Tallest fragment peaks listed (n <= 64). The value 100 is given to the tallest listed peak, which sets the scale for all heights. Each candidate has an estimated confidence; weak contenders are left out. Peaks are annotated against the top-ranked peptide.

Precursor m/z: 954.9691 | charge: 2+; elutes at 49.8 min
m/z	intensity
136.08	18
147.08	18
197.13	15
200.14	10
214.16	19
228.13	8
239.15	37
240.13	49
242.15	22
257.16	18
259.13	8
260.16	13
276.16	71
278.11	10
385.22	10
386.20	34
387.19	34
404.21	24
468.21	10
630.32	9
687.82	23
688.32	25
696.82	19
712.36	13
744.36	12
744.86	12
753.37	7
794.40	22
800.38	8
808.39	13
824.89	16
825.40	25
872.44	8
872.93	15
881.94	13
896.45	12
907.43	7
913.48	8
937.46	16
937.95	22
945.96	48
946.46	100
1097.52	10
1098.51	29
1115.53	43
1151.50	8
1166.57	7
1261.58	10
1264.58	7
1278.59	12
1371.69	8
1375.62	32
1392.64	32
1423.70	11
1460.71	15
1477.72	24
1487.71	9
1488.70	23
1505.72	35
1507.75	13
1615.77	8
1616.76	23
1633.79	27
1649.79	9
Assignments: 276.16 = y_2 +KE, 404.21 = y_3 +Q, 794.40 = y_6 +YNI, 1423.70 = y_12, 712.36 = y_12^2+, 242.15 = b_2 +QL, 800.38 = b_7, 913.48 = b_8 +L, 1115.53 = b_10 +SD, 1278.59 = b_11 +Y, 1392.64 = b_12 +N, 696.82 = b_12^2+, 1505.72 = b_13 +I, 753.37 = b_13^2+, 1633.79 = b_14 +Q, 259.13 = y_2-NH3, 386.20 = y_3-H2O, 387.19 = y_3-NH3, 1649.79 = y_14-H2O, 825.40 = y_14-H2O^2+, 881.94 = y_15-H2O^2+, 468.21 = b_4-H2O, 896.45 = b_8-NH3, 1097.52 = b_10-H2O, 1098.51 = b_10-NH3, 1261.58 = b_11-NH3, 1375.62 = b_12-NH3, 687.82 = b_12-H2O^2+, 688.32 = b_12-NH3^2+, 1487.71 = b_13-H2O, 1488.70 = b_13-NH3, 744.36 = b_13-H2O^2+, 744.86 = b_13-NH3^2+, 1615.77 = b_14-H2O, 1616.76 = b_14-NH3, 808.39 = b_14-H2O^2+, 872.44 = b_15-H2O^2+, 872.93 = b_15-NH3^2+, 214.16 = a_2, 1477.72 = a_13, 945.96 = prec-H2O^2+, 946.46 = prec-NH3^2+, 200.14 = internal-NI-CO, 228.13 = internal-NI, 257.16 = internal-QK, 278.11 = internal-YN, 136.08 = Y immonium
ID: QLEDGRTLSDYNIQKE (99%)
Modified residues: none
Formula: C80H129N23O31
Monoisotopic mass: 1907.9225 Da
Explained intensity: 79%
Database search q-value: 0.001
Order not fixed by the main ion series: Q1-L2, E3-D4, G5-T7, S9-D10, K15-E16

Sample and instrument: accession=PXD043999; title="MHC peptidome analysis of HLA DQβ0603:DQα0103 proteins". The material is from Homo sapiens. Recorded for this sample: material: EBV-transformed B cell line, HLA-DQ peptidome. Data were acquired on peptides that had not been treated with a protease. Spectra were recorded on Q Exactive using HCD fragmentation.